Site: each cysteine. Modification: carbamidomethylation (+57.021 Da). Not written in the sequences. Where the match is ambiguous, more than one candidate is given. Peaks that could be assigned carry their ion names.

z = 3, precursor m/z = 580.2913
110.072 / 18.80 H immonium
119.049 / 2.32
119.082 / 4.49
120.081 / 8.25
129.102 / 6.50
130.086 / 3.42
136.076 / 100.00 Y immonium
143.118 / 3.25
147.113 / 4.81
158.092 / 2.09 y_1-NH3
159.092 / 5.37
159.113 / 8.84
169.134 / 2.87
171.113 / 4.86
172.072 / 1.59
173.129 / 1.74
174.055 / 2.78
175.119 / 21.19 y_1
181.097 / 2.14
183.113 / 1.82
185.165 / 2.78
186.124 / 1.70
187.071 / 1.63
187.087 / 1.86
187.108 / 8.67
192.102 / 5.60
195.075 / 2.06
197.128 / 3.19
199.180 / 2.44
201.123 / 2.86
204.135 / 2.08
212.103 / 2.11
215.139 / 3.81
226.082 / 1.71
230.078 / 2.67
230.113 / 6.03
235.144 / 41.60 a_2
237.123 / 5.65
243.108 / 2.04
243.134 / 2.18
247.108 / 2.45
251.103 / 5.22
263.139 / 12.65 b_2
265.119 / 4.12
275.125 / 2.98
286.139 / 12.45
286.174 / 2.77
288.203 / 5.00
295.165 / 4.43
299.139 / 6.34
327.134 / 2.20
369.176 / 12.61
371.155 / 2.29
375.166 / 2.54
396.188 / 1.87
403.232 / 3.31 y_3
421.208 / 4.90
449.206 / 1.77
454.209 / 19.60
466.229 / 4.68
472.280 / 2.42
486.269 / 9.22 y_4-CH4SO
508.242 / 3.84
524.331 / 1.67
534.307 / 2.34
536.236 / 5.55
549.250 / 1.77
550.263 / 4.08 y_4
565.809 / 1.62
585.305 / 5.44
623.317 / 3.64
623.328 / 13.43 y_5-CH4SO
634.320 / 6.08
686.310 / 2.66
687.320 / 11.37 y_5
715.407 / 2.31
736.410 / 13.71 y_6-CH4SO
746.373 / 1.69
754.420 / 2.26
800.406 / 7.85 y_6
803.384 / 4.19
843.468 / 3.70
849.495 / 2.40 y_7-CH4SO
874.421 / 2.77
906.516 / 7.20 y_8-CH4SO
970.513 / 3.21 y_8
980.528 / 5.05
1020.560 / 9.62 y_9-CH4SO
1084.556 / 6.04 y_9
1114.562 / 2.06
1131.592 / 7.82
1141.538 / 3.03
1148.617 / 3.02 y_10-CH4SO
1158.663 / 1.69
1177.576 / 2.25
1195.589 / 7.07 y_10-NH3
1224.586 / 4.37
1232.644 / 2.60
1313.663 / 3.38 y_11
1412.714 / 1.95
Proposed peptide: VYYTQNGILHM[Oxidation]LDR
Confidence: near certain, 99%
Precursor error: +0.7 ppm
Explained intensity: 49%
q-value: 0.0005

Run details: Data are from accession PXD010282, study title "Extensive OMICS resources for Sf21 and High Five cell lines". Species listed for the study: Spodoptera frugiperda and Trichoplusia ni. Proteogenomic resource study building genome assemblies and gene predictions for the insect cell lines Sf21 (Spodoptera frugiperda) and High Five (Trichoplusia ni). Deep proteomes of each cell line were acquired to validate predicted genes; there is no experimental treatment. Experimental condition: strain: Sf21; material: cells; extract: tryptic peptides, high pH reversed-phase prefractionated; method: MaxQuant Andromeda peak list, HCD FTMS. The peptides result from digestion with trypsin. Fragment m/z values are singly charged equivalents where a charge could be assigned, and as recorded otherwise.